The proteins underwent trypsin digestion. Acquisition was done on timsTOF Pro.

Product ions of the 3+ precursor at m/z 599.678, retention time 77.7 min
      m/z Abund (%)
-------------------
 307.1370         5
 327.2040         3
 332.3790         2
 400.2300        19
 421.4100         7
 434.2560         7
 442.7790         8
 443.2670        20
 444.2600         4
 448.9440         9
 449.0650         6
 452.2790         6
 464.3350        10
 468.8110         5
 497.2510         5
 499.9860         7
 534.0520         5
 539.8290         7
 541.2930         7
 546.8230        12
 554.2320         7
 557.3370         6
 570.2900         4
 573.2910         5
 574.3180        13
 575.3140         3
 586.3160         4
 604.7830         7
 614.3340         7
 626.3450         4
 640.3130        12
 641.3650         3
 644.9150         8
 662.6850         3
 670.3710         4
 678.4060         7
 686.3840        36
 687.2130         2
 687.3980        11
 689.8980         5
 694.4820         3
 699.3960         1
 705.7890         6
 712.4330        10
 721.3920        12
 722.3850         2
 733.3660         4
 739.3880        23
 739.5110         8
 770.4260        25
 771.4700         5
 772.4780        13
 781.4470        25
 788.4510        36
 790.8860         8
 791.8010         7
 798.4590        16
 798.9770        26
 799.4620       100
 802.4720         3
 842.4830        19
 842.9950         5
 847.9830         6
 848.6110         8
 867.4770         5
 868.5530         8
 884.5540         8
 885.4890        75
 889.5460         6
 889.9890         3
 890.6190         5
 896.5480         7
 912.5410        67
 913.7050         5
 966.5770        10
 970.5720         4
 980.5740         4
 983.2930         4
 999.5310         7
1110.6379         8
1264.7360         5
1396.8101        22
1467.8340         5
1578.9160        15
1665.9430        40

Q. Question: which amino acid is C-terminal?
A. K, lysine.

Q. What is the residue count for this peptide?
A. The peptide has 16 residues.

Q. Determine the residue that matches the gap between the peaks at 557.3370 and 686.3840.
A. The interval measures 129.0470 and matches glutamate (E), residue mass 129.0426.

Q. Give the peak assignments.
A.
799.4620 b7
885.4890 y8
912.5410 b8
1665.9430 y15-18
788.4510 y7
686.3840 b6
798.9770 y14^2+
781.4470 b7-18
770.4260 y7-18
1396.8101 y12
842.4830 y15^2+
400.2300 b7^2+
1578.9160 y14-18
574.3180 y5
546.8230 b10-18^2+
687.3980 y6
1110.6379 b10
884.5540 a8
434.2560 y8-18^2+
557.3370 b5
689.8980 y12-18^2+
867.4770 y8-18
771.4700 a7
670.3710 y6-17
980.5740 y9-18

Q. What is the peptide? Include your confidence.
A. ISSIRELLPTLEQVAK 99%